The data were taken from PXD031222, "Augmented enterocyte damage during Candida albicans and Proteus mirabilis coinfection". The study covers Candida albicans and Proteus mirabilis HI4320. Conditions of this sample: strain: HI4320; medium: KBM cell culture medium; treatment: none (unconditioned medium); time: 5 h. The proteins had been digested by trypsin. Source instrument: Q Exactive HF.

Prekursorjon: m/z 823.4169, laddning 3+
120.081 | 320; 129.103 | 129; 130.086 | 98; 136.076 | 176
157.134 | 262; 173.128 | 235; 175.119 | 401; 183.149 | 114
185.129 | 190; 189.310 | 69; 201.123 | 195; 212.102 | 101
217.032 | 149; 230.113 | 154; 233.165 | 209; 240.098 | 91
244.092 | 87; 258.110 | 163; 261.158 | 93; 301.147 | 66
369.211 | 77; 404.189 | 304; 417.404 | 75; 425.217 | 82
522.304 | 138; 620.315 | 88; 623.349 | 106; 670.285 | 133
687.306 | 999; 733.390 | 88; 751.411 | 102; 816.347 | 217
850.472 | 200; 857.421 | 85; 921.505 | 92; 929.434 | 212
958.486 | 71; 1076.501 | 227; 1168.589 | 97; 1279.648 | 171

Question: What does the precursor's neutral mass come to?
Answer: Taking the proton mass 1.00728 off the m/z and then multiplying by 3 gives 2467.229 Da.

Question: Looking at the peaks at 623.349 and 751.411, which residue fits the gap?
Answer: Observed difference: 128.062. Matching residue: glutamine (Q). Residue mass: 128.059.

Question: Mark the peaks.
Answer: y1 +R 175.12, y3 +ND 404.19, y6 +PAD 687.31, y7 +E 816.35, y8 +L 929.43, y9 +F 1076.50, b2 +TV 201.12, b5 +IAH 522.30, b6 +T 623.35, b7 +Q 751.41, b8 +V 850.47, b9 +A 921.51, b12 +TQE 1279.65, y6-NH3 670.29, b7-H2O 733.39, a2 173.13, internal IA-CO 157.13, internal IA 185.13, internal TQ-H2O 212.10, internal TQ 230.11, internal IF-CO 233.17, internal QE-H2O 240.10, internal QE 258.11, internal IF 261.16, F immonium 120.08

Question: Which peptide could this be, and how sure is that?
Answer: TVIAHTQVATQEIFLEPADNDR, 99%

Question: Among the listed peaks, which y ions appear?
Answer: y1, y3, y6, y7, y8 and y9.

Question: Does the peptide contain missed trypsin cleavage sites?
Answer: No, none.

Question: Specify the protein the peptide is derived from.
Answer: PhoH-like protein (PMI0446, B4EV27, Proteus mirabilis), residues 2 to 23.

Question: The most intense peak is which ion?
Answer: The peak at m/z 687.306 is assigned to y6, which represents the last 6 residues (PADNDR), charge 1+.